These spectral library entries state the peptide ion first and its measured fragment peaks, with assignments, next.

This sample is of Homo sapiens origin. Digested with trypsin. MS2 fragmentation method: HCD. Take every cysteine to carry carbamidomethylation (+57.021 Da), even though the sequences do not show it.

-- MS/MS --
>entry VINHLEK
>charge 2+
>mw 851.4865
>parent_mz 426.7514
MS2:
[110.072, 6.0] [Imm-H], [120.081, 4.8], [129.103, 14.3] [y1-H2O], [130.087, 16.1] [y1-NH3], [136.076, 5.4], [147.113, 20.7] [y1],
[154.097, 4.0], [171.149, 19.7], [175.119, 4.9], [182.092, 7.7], [183.150, 12.6], [185.165, 100.0] [a2],
[199.144, 4.1], [203.644, 2.3], [203.656, 3.7], [213.160, 18.0] [b2], [228.135, 2.2] [int. IN], [235.082, 3.9],
[251.150, 4.8] [int. HL], [252.109, 22.4] [int. NH], [258.145, 6.5] [y2-H2O], [276.155, 7.2] [y2], [295.163, 4.0], [302.216, 2.7],
[320.675, 8.6] [y5^2+], [324.974, 2.6], [347.183, 2.4], [348.166, 4.3], [365.193, 26.7] [int. INH], [368.704, 2.9] [y6-NH3^2+],
[377.217, 20.9] [y6^2+], [380.192, 2.8] [int. HLE], [381.860, 2.8], [389.240, 12.6] [y3], [408.900, 13.5], [410.902, 7.4],
[412.880, 3.4], [436.267, 4.7] [a4], [445.254, 4.1], [464.262, 6.2] [b4], [477.210, 3.7], [478.278, 4.3] [int. INHL],
[494.236, 12.9] [int. NHLE], [506.268, 2.8], [512.247, 2.0], [526.299, 17.4] [y4], [558.336, 4.4], [577.346, 4.8] [b5],
[605.306, 2.9], [606.294, 2.7], [607.322, 8.2], [622.333, 4.0] [y5-H2O], [623.315, 16.4] [y5-NH3], [635.317, 2.1],
[640.342, 88.3] [y5], [652.328, 5.4], [653.334, 17.3], [671.421, 5.1], [706.388, 7.8] [b6], [735.413, 2.6] [y6-H2O],
[736.401, 4.5] [y6-NH3], [752.402, 4.4], [753.426, 39.1] [y6], [764.395, 2.9]
Confidence: secure, 99%